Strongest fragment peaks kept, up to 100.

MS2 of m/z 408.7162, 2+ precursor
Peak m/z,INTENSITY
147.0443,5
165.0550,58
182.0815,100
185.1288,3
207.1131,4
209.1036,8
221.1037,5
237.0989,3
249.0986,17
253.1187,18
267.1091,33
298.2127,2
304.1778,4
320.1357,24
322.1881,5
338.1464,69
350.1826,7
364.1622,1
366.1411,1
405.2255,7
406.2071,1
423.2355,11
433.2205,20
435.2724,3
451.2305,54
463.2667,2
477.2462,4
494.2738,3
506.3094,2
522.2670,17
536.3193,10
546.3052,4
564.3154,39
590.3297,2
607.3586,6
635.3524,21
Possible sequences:
* EHALLAY - very strong, 98%
PTMs: none
Calculated mass: 815.4178 Da
Mass error: +0.1 ppm
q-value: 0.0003
Precursor neutral mass: 815.418 Da
Cleavage: one end was not made by the enzyme
Order not shown by the fragments: E1-H2
Marked peaks: 182.0815 (y1), 253.1187 (y2), 267.1091 (b2), 338.1464 (b3), 451.2305 (b4), 564.3154 (b5), 635.3524 (b6), 249.0986 (b2-H2O), 320.1357 (b3-H2O), 433.2205 (b4-H2O), 546.3052 (b5-H2O), 423.2355 (a4), 536.3193 (a5), 607.3586 (a6), 185.1288 (int(AL)), 209.1036 (int(HA)), 298.2127 (int(ALL)), 322.1881 (int(HAL)), 435.2724 (int(HALL))

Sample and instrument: The sample originates from Mus musculus. Conditions of this sample: material: RNA pull-down eluate from differentiated neuronal cell lysate; extract: desthiobiotinylated RNA affinity purification. Enzymatic digestion was performed using trypsin. These spectra were measured on Q Exactive HF. Charge deconvolution was applied to those fragments whose charge was readable.